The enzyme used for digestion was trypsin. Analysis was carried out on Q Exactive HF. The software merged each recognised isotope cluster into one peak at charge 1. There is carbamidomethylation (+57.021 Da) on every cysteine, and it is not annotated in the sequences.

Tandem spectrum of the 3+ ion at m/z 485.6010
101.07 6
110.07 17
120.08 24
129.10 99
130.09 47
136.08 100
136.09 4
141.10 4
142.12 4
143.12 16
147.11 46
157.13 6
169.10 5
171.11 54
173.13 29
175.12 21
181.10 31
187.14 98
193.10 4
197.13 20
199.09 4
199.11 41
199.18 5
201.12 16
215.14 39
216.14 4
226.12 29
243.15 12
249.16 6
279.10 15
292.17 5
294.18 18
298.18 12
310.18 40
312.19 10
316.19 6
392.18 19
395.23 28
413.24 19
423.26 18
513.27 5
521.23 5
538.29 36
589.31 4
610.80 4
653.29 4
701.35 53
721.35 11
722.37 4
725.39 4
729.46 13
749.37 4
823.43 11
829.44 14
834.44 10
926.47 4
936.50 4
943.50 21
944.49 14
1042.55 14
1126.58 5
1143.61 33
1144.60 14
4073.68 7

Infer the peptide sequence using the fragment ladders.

With a charge of 3+, the precursor at m/z 485.6010 amounts to 1453.781 Da as a neutral molecule.

y-ion series, C-terminus onward, starting at 19.018 (water plus a proton):
y1 147.11: +128.09 = K
y2 310.18: +163.07 = Y
y3 423.26: +113.08 = L/I
y4 538.29: +115.03 = D
y5 701.35: +163.06 = Y
y6 829.44: +128.09 = K
y7 943.50: +114.06 = N
y8 1042.55: +99.05 = V
y9 1143.61: +101.06 = T
Difference between MH+ and the last y ion: 311.18 = a gap of unknown composition

Here is the b series, read from the N-terminus and starting from a proton (1.007):
b2 199.11: +198.10 = a gap that could be P + T
b3 312.19: +113.08 = L/I
b4 413.24: +101.05 = T

Sequence with mass gaps: {198.10}LTVNKYDLYK. L = Leu or Ile.

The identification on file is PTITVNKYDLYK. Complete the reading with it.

198.10 Da is PT, whose residues add up to 198.100.
The whole peptide comes to 1453.782 Da, against 1453.781 measured.

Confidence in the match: 99%
Fragment ions:
129.10: y1-H2O+
130.09: y1-NH3+
136.08: immonium Y
147.11: y1+
171.11: a2+
173.13: internal TV-CO
181.10: b2-H2O+
187.14: internal TI-CO
197.13: internal TI-H2O
199.11: b2+
201.12: internal TV
215.14: internal TI
243.15: internal NK
279.10: internal YD
292.17: y2-H2O+
294.18: b3-H2O+
298.18: internal TIT-H2O
310.18: y2+
312.19: b3+
316.19: internal TIT
392.18: internal YDL
395.23: b4-H2O+
413.24: b4+
423.26: y3+
513.27: y8-NH3++
521.23: internal NKYD
538.29: y4+
701.35: y5+
829.44: y6+
926.47: y7-NH3+
943.50: y7+
1042.55: y8+
1126.58: y9-NH3+
1143.61: y9+